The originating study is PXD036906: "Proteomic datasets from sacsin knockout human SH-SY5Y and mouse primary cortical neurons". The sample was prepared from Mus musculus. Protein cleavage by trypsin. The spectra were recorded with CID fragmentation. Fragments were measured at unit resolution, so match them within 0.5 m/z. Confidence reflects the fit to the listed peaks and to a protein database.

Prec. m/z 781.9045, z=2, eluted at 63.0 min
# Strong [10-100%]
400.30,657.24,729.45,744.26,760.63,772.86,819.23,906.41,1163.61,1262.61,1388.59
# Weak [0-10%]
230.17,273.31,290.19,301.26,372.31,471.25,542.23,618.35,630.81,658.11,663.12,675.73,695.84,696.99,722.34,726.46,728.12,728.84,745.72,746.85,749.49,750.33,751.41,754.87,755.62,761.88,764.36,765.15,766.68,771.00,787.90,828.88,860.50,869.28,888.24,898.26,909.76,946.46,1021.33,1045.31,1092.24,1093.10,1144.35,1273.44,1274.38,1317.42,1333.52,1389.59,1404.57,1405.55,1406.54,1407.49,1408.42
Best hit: (tmt)-AVAADSPGFVEDR - secure, 99%
PTMs: a TMT 6/10/11-plex tag on the N-terminus | Formula: C65[13C]4H108N17[15N]O23 | Calculated mass: 1561.7939 Da | Share of listed intensity explained: 74% | Cleavages seen: 12 of 12 | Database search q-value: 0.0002 | From protein: Complex I assembly factor TIMMDC1, mitochondrial (Timmdc1, Q8BUY5) | Protein positions: 27-39 | Taxon: Mus musculus | Neutral mass: 1561.794 Da | Order taken from the database: none
Peak labels: 290.19 = y2; 722.34 = y6; 819.23 = y7; 906.41 = y8; 1021.33 = y9; 1092.24 = y10; 1163.61 = y11; 1262.61 = y12; 301.26 = b1; 400.30 = b2; 471.25 = b3; 542.23 = b4; 657.24 = b5; 744.26 = b6; 898.26 = b8; 1045.31 = b9; 1144.35 = b10; 1273.44 = b11; 1388.59 = b12; 888.24 = y8-H2O; 372.31 = a2; 772.86 = p-H2O++; 658.11 = b5 isotope; 1093.10 = y10 isotope; 1274.38 = b11 isotope; 1389.59 = b12 isotope